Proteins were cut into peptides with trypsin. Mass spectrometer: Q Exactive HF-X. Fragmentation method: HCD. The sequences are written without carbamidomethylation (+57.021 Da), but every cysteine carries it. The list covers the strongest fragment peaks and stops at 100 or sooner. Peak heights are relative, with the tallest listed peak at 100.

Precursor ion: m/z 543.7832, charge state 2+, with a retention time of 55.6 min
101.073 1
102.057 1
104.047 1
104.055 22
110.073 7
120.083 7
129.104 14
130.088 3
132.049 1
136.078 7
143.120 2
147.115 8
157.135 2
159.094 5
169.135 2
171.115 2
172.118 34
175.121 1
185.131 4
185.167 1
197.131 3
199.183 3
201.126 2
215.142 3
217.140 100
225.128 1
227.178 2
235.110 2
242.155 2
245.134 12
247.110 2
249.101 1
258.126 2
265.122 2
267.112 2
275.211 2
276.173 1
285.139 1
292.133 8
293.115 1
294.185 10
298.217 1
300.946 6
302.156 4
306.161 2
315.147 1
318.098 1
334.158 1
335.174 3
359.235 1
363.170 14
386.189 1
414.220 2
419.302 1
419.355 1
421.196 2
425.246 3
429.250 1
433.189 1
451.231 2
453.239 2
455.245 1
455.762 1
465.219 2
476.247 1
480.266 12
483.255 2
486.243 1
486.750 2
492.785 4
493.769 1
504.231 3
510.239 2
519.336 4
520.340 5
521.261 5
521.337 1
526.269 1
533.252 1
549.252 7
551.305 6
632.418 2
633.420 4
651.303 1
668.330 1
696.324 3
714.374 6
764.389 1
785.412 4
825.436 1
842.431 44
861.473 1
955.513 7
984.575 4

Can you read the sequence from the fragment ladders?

The 2+ precursor at m/z 543.7832 corresponds to a neutral mass of 1085.552 Da.

y series read C-terminus first; origin at water plus a proton (19.018):
y1 147.115: +128.097 = K
y2 294.185: +147.070 = F
y3 480.266: +186.081 = W
y4 551.305: +71.039 = A
y5 714.374: +163.069 = Y
y6 785.412: +71.038 = A
y7 842.431: +57.019 = G
y8 955.513: +113.082 = L/I
From: last y ion; to: whole peptide (MH+); difference: 131.05 = M

b series read N-terminus first; origin at a proton (1.007):
b2 245.134: +244.127 = a gap, perhaps F + P, or L/I + M
b3 302.156: +57.022 = G

Peptide matched to the spectrum: MIGAYAWFK, computed mass 1085.537 Da. The ladders do not distinguish L from I.

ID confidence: confident
Identified fragments: Imm-M (104.055); Imm-F (120.083); y1-H2O+ (129.104); y1-NH3+ (130.088); Imm-Y (136.078); int(IG-CO) (143.120); y1+ (147.115); Imm-W (159.094); int(IG) (171.115); a2+ (217.140); int(AY) (235.110); int(IGA) (242.155); b2+ (245.134); int(AW) (258.126); y2-H2O+ (276.173); int(GAY) (292.133); y2+ (294.185); b3+ (302.156); int(WF-CO) (306.161); int(WF) (334.158); int(GAYA) (363.170); int(YAW) (421.196); y3+ (480.266); y4+ (551.305); y5+ (714.374); y6+ (785.412); y7+ (842.431); y8+ (955.513)